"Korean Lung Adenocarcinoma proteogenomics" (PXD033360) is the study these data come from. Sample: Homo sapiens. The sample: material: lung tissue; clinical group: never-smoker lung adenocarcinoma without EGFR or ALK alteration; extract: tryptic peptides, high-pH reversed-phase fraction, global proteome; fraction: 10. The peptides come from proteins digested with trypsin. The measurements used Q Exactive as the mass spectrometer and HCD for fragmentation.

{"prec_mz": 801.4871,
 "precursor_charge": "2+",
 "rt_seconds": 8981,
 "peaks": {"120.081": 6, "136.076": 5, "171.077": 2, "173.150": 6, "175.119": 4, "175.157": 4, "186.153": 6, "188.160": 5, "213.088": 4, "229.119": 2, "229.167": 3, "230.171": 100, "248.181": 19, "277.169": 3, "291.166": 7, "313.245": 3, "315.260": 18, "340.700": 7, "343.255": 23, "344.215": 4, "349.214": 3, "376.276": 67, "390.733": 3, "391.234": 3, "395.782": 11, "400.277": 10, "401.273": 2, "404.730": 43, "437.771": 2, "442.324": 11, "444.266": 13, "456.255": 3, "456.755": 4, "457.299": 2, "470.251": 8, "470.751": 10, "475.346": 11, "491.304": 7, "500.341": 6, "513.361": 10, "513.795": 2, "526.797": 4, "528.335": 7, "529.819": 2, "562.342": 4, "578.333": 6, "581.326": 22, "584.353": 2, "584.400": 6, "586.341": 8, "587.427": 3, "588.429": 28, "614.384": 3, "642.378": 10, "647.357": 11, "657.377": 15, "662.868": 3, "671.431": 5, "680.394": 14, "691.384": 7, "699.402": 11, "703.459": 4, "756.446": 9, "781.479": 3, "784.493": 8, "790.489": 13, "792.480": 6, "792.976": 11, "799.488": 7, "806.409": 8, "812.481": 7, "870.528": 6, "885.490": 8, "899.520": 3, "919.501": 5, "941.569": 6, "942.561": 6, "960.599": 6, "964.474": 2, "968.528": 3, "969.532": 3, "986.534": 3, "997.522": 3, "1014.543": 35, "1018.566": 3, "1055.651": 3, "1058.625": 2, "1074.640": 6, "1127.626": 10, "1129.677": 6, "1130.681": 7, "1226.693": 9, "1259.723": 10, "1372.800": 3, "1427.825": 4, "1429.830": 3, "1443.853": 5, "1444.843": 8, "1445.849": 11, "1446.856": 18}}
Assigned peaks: y1 (376.276), y2 (475.346), y3 (588.429), y4 (703.459), y5 (790.489), y7 (960.599), y8 (1074.640), y10 (1259.723), b1 (343.255), b2 (400.277), b3 (528.335), b4 (642.378), b5 (699.402), b6 (812.481), b7 (899.520), b8 (1014.543), b9 (1127.626), b10 (1226.693), b8-NH3 (997.522), a1 (315.260), a3 (500.341), a4 (614.384), a6 (784.493), p-H2O²⁺ (792.480), p-NH3²⁺ (792.976), intact tag (230.171)
Interpretation: (tmt)-LGQNGISDLVK(tmt)
Estimated probability: 99%
Mods: a TMT 6/10/11-plex tag on the N-terminus and a TMT 6/10/11-plex tag on K11
Mass error: +2.6 ppm
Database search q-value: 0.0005
Protein match: L-lactate dehydrogenase A chain (LDHA, P00338)
Organism: Homo sapiens
Measured neutral mass: 1600.960 Da
Termini: one end was not made by the enzyme